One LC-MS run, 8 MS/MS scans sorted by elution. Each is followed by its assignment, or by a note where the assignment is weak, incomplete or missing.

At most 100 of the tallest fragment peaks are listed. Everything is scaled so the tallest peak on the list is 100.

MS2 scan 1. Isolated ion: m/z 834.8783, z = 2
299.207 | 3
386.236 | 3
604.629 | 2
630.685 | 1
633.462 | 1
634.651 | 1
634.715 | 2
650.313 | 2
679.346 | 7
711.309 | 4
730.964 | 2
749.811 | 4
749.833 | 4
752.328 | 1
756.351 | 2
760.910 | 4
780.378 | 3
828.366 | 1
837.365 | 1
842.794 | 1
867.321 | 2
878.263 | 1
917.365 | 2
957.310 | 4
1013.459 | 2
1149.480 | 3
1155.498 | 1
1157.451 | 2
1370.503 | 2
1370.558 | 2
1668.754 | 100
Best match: (cam)-LKSEC(cam)ESQEC(cam)ITK (confidence 40%); something else (confidence 60%)
Labelled peaks:
650.31,y5
1370.56,y11
749.83,y12(2+) +K
299.21,b2 +(cam)-LK
386.24,b3 +S
711.31,b11(2+)
1668.75,precursor

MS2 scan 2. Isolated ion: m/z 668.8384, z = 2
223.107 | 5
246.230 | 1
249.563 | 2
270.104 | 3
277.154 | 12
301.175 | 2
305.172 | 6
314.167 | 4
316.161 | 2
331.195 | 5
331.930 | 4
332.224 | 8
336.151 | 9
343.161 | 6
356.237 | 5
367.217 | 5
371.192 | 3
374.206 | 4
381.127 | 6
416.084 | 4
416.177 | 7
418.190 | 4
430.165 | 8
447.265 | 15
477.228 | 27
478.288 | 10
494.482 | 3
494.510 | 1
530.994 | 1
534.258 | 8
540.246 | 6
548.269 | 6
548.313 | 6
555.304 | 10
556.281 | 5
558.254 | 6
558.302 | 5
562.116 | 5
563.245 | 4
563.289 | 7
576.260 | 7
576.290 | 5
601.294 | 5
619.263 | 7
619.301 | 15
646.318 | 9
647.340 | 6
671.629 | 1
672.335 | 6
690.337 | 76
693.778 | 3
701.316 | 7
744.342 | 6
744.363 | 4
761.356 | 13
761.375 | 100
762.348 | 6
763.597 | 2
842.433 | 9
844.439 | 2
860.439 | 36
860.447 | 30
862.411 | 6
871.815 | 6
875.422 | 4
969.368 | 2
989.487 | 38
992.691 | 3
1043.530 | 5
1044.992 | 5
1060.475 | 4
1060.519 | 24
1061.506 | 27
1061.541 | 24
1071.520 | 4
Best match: YLAEVAAGDDK(cam)K (confidence 45%); YLAEVAAGDD(cam)KK (confidence 10%); YLAEVAAGD(cam)DKK (confidence 10%); something else (confidence 35%)
The peaks do not settle the modification site.
Labelled peaks for the first candidate:
332.22,y2 +K(cam)K
619.30,y5 +GDD
690.34,y6 +A
761.38,y7 +A
860.45,y8 +V
989.49,y9 +E
1060.52,y10 +A
277.15,b2 +YL
477.23,b4 +AE
647.34,b6 +VA
601.29,y5-H2O
672.34,y6-H2O
842.43,y8-H2O
314.17,int(LAE)
371.19,int(AEVA)
416.18,int(DDK(cam))

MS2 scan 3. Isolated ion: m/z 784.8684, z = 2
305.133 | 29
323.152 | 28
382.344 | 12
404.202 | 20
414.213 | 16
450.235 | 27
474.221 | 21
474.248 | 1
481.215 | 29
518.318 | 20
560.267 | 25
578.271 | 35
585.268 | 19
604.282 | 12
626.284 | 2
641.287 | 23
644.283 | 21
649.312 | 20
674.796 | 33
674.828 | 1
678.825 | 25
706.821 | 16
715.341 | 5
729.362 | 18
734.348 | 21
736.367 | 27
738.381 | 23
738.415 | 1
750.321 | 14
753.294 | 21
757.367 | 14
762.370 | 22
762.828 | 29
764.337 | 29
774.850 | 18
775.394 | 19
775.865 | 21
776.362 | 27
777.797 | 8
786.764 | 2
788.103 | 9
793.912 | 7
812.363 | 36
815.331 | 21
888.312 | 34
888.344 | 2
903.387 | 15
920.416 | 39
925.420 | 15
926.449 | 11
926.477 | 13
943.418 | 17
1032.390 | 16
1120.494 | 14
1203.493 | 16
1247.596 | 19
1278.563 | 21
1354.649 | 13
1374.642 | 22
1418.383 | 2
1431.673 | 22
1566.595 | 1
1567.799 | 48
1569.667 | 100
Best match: HGQGTYLYAE(cam)TGSK (confidence 40%); HGQGTYLYAETGSK(cam) (confidence 15%); something else (confidence 45%)
The peaks do not settle the modification site.
Labelled peaks for the first candidate:
578.27,y5
649.31,y6 +A
812.36,y7 +Y
1374.64,y12
1431.67,y13 +G
323.15,b3 +HGQ
481.22,b5 +GT
644.28,b6 +Y
757.37,b7 +L
920.42,b8 +Y
1278.56,b11 +AE(cam)T
560.27,y5-H2O
678.83,y12-H2O(2+)
305.13,b3-H2O
903.39,b8-NH3
729.36,a7
775.87,precursor-H2O(2+)
776.36,precursor-NH3(2+)

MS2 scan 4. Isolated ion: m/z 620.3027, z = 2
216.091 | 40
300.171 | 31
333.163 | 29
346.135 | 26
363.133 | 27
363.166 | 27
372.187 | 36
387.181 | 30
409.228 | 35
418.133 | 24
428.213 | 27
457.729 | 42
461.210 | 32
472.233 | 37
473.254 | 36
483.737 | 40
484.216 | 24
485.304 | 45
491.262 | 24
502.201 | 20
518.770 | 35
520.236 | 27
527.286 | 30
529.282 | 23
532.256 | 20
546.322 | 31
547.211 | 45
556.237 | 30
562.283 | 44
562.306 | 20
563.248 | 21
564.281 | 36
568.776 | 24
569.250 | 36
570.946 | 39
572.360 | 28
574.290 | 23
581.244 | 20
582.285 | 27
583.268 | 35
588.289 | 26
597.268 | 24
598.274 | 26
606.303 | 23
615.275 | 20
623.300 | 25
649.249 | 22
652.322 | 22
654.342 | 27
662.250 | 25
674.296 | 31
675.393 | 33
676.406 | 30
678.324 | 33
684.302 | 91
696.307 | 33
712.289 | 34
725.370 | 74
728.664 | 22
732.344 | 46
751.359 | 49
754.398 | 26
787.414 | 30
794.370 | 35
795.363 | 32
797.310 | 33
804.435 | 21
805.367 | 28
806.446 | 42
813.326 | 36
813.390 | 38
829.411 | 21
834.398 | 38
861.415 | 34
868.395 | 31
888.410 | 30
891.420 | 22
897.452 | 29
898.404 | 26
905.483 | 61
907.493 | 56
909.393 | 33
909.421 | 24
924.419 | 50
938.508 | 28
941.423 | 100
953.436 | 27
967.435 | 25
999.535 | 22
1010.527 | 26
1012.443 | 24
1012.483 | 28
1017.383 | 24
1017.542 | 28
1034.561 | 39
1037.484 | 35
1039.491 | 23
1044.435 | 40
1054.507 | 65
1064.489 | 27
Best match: NALESYAVNMK (confidence 40%); something else (confidence 60%)
Labelled peaks:
491.26,y4
562.31,y5 +A
725.37,y6 +Y
941.42,y8 +ES
1054.51,y9 +L
428.21,b4
473.25,y4-H2O
795.36,y7-NH3
924.42,y8-NH3
1037.48,y9-NH3
518.77,y9-H2O(2+)

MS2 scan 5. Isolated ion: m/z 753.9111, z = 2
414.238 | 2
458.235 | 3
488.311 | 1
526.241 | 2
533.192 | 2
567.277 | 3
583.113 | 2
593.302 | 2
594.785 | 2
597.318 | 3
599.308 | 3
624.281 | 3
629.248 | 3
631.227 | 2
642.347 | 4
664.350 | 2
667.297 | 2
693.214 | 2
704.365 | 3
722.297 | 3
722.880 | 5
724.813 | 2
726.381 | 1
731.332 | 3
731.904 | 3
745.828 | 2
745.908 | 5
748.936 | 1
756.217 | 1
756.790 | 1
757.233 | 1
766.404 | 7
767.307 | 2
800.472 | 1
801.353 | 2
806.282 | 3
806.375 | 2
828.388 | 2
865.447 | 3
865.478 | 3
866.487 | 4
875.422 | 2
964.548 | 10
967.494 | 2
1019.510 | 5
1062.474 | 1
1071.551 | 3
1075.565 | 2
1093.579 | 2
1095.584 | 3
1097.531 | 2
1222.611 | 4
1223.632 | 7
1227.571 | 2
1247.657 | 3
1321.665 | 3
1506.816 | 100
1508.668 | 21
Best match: (cam)-KVEEVVYDLSIR (confidence 50%); KVE(cam)EVVYDLSIR (confidence 10%); K(cam)VEEVVYDLSIR (confidence 5%); something else (confidence 35%)
The peaks do not settle the modification site.
Labelled peaks for the first candidate:
488.31,y4
766.40,y6 +YD
865.48,y7 +V
964.55,y8 +V
1093.58,y9 +E
1222.61,y10 +E
414.24,b3 +(cam)-KVE
642.35,b5 +EV
1019.51,b8 +VYD
1075.57,y9-H2O
526.24,b4-NH3
1506.82,precursor

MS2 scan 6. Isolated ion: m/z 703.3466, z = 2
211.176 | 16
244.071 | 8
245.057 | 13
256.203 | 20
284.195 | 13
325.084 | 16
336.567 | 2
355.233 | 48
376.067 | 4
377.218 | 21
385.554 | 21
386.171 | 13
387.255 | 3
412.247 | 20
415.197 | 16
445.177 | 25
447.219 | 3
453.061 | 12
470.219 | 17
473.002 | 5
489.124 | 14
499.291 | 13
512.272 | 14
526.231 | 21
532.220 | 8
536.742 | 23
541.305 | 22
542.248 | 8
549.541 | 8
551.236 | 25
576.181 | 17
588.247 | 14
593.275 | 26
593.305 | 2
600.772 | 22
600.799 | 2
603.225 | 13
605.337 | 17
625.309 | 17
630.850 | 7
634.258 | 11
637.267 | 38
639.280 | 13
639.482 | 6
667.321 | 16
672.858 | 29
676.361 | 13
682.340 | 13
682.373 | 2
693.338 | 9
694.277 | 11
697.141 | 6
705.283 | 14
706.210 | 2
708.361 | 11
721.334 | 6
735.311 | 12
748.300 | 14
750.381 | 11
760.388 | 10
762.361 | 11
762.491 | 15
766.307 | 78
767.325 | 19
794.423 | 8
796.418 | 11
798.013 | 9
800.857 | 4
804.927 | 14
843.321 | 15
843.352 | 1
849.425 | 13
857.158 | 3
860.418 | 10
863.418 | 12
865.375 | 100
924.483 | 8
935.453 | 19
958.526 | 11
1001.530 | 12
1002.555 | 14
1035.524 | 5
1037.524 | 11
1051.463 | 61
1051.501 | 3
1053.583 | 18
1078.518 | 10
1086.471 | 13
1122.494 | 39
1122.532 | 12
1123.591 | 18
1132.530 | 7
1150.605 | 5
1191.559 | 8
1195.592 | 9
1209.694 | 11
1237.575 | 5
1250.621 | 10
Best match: (cam)-LLAWVESSGC(cam)AR (confidence 40%); something else (confidence 60%)
Labelled peaks:
637.27,y6
766.31,y7 +E
865.38,y8 +V
1051.46,y9 +W
526.23,y9(2+)
1122.49,y10 +A
284.20,b2 +(cam)-LL
355.23,b3 +A
541.31,b4 +W
532.22,y5-H2O
748.30,y7-H2O
256.20,a2
415.20,int(WVE)

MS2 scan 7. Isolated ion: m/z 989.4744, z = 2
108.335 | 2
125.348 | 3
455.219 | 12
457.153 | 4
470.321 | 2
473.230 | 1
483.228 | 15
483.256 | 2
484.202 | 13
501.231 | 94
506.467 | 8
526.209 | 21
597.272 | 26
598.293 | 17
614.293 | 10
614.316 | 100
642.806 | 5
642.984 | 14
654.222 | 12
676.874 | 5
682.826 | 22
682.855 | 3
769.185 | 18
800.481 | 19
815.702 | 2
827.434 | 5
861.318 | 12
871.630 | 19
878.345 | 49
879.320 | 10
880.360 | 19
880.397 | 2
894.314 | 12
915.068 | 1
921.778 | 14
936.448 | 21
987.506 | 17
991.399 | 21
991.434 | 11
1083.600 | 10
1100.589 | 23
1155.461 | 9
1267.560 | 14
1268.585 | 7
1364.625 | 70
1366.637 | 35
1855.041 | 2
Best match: (cam)-AGDTVIPLYIPQC(cam)GEC(cam)K (confidence 35%); something else (confidence 65%)
Labelled peaks:
878.35,y7
991.43,y8 +I
1267.56,y10 +LY
1364.63,y11 +P
682.83,y11(2+)
501.23,b5
614.32,b6 +I
987.51,b9 +PLY
1100.59,b10 +I
861.32,y7-NH3
483.23,b5-H2O
473.23,a5

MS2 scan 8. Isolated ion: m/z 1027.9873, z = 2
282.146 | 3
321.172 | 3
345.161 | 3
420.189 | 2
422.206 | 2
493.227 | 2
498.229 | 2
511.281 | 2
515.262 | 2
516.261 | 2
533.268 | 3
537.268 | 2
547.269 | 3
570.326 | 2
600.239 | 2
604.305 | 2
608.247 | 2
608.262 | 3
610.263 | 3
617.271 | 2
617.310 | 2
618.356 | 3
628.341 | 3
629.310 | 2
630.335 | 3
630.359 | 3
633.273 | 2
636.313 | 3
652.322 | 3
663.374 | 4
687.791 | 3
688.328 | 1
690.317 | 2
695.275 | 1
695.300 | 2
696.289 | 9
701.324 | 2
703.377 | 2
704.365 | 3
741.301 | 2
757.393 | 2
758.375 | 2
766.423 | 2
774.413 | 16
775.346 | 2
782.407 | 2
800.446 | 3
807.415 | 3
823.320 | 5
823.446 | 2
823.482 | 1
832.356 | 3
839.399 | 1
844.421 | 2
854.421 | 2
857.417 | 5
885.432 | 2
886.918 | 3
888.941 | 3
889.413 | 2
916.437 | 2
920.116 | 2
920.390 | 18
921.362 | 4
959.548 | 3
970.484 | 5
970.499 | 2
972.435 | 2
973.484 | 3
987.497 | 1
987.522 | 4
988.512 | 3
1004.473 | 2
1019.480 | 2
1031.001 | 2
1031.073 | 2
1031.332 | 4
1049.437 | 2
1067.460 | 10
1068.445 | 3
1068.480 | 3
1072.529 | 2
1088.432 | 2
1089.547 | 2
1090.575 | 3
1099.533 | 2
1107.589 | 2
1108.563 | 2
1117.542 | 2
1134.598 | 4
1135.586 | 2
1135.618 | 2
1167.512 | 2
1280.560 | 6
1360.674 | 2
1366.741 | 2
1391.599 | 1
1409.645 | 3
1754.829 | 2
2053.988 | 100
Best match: IGNFTIQNVFPQSDGDSSK picked at isotope +1 (confidence 90%)
Labelled peaks:
321.17,y3 +SSK
493.23,y5 +GD
608.25,y6 +D
695.28,y7 +S
920.39,y9 +PQ
1067.46,y10 +F
1280.56,y12 +NV
885.43,y16(2+)
533.27,b5
774.41,b7 +IQ
987.52,b9 +NV
1134.60,b10 +F
1049.44,y10-H2O
1391.60,y13-NH3
515.26,b5-H2O
628.34,b6-H2O
757.39,b7-NH3
970.50,b9-NH3
420.19,int(GNFT)
516.26,b5-H2O+i

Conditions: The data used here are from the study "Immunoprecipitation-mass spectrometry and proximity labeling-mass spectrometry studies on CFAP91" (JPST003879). Organism of origin: Mus musculus. The sample: method: nanoLC-MS/MS, timsTOF Pro. The proteins underwent trypsin digestion.